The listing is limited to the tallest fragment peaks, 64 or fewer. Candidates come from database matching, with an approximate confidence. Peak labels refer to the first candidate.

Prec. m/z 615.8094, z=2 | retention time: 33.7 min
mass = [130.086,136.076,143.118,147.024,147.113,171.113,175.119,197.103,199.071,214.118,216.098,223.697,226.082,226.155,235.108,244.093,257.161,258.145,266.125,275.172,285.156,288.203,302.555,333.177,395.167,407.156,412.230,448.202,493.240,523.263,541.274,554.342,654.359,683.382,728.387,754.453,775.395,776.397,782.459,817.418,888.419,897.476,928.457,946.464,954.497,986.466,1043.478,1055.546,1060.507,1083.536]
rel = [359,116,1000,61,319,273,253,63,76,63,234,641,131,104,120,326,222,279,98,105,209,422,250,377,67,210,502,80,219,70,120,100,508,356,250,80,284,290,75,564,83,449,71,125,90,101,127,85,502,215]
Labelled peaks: [(130.09, "y1-NH3"), (136.08, "immonium Y"), (143.12, "a2"), (147.11, "y1"), (171.11, "b2"), (214.12, "int. VN"), (216.10, "int. NE-CO"), (226.08, "int. NE-H2O"), (244.09, "int. NE"), (257.16, "a3"), (258.15, "y2-NH3"), (266.13, "int. HQ"), (275.17, "y2"), (285.16, "b3"), (395.17, "int. EHQ"), (407.16, "int. NEY"), (412.23, "y3"), (523.26, "y4-H2O"), (541.27, "y4"), (654.36, "y5"), (817.42, "y6"), (928.46, "y7-H2O"), (946.46, "y7"), (1043.48, "y8-NH3"), (1060.51, "y8")]
Proposed peptide: AVNEYLEHQK (firm, 99%)
Modifications: none; Calculated mass: 1229.6041 Da; Error: +0.2 ppm; Bonds covered: 8 of 9; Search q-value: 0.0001; Protein match: peptidylprolyl isomerase (KK1_014923, A0A151SXG8); Position in protein: 452-461; Taxon: Cajanus cajan
Further peaks fit a co-eluting peptide: RGQVLEVDGEK, charge 2, m/z 615.33; its peaks: y3 333.18, y4 448.20, b5 554.34, b6 683.38, b8 897.48, b9 954.50

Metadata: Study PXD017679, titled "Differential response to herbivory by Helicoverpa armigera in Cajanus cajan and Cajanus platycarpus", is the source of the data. The sample is from Cajanus cajan. Recorded for this sample: material: leaf. The proteins had been digested by trypsin. Data acquired on Q Exactive HF.